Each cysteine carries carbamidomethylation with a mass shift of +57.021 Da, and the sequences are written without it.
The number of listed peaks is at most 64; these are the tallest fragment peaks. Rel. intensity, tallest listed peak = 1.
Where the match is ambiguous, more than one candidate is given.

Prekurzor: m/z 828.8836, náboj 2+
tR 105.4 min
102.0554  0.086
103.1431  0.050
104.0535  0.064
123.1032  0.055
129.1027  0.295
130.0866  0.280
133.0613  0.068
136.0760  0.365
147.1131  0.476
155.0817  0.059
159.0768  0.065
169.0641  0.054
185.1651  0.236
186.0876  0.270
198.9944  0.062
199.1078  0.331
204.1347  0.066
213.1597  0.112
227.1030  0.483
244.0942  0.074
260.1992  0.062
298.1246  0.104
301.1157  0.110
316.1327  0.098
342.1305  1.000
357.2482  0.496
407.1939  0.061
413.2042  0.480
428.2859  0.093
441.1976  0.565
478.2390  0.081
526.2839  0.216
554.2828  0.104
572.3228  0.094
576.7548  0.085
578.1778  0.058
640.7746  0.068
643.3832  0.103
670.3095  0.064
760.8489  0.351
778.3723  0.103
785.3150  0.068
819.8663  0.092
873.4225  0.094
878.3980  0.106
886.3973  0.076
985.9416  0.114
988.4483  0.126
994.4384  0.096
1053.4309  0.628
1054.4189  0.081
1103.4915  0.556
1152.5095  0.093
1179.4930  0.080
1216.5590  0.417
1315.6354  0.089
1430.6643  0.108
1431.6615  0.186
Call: PEDVLDDDDAGSAPLK
Probability correct: 99%
Modified residues: none; Formula: C69H109N17O30; Mass error: +0.0 ppm; Share of listed intensity explained: 66%; Bond coverage: 11 of 15; Protein match: Basigin (BSG, P35613); Residues: 351-366; Precursor neutral mass: 1655.753 Da; Order not fixed by the main ion series: P1-E2, A10-S12
Interpreted peaks:
102.0554  0.086 = imm E
103.1431  0.050 = n/a
104.0535  0.064 = n/a
123.1032  0.055 = n/a
129.1027  0.295 = y(1)-18
130.0866  0.280 = y(1)-17
133.0613  0.068 = n/a
136.0760  0.365 = n/a
147.1131  0.476 = y(1)
155.0817  0.059 = n/a
159.0768  0.065 = internal SA
169.0641  0.054 = n/a
185.1651  0.236 = internal VL-28
186.0876  0.270 = n/a
198.9944  0.062 = n/a
199.1078  0.331 = a(2)
204.1347  0.066 = n/a
213.1597  0.112 = internal VL
227.1030  0.483 = b(2)
244.0942  0.074 = internal DAG
260.1992  0.062 = y(2)
298.1246  0.104 = n/a
301.1157  0.110 = n/a
316.1327  0.098 = n/a
342.1305  1.000 = b(3)
357.2482  0.496 = y(3)
407.1939  0.061 = n/a
413.2042  0.480 = a(4)
428.2859  0.093 = y(4)
441.1976  0.565 = b(4)
478.2390  0.081 = n/a
526.2839  0.216 = a(5)
554.2828  0.104 = b(5)
572.3228  0.094 = n/a
576.7548  0.085 = n/a
578.1778  0.058 = n/a
640.7746  0.068 = n/a
643.3832  0.103 = y(7)
670.3095  0.064 = n/a
760.8489  0.351 = n/a
778.3723  0.103 = n/a
785.3150  0.068 = n/a
819.8663  0.092 = p-18^2
873.4225  0.094 = y(9)
878.3980  0.106 = n/a
886.3973  0.076 = n/a
985.9416  0.114 = n/a
988.4483  0.126 = y(10)
994.4384  0.096 = n/a
1053.4309  0.628 = n/a
1054.4189  0.081 = n/a
1103.4915  0.556 = y(11)
1152.5095  0.093 = n/a
1179.4930  0.080 = n/a
1216.5590  0.417 = y(12)
1315.6354  0.089 = y(13)
1430.6643  0.108 = y(14)
1431.6615  0.186 = y(14) 13C

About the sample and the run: Source species: Homo sapiens. The sample: material: colorectal tissue, microdissected cells (FFPE); clinical group: adenoma. The proteins had been digested by trypsin. Fragment ions were generated by HCD.